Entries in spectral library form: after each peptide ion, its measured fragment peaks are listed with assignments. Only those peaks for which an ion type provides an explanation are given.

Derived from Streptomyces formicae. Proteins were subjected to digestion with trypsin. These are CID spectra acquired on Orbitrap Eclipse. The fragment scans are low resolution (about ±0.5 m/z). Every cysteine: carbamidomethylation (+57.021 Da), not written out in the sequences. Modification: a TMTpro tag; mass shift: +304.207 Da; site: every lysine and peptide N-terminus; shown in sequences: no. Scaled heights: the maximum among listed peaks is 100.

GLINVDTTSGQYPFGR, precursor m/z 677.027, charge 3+
379.29/3 "y(3)"
476.26/80 "y(4)"
550.81/55 "b(8)-H2O^2"
557.29/6 "y(10)^2"
559.87/8 "b(8)^2"
588.52/13 "b(3)"
594.39/52 "b(9)-H2O^2"
639.30/39 "y(5)"
640.35/10 "y(5)+i"
655.39/9 "y(12)-H2O^2"
695.85/10 "b(11)^2"
702.51/14 "b(4)"
767.44/10 "y(6)"
768.43/14 "b(12)-H2O^2"
777.45/100 "b(12)^2"
801.59/14 "b(5)"
824.48/34 "y(7)"
825.42/12 "y(7)+i"
911.47/27 "y(8)"
912.45/10 "y(8)+i"
916.55/10 "b(6)"
1012.51/8 "y(9)"
1017.57/7 "b(7)"
1228.57/4 "y(11)"
Match confidence: 0.99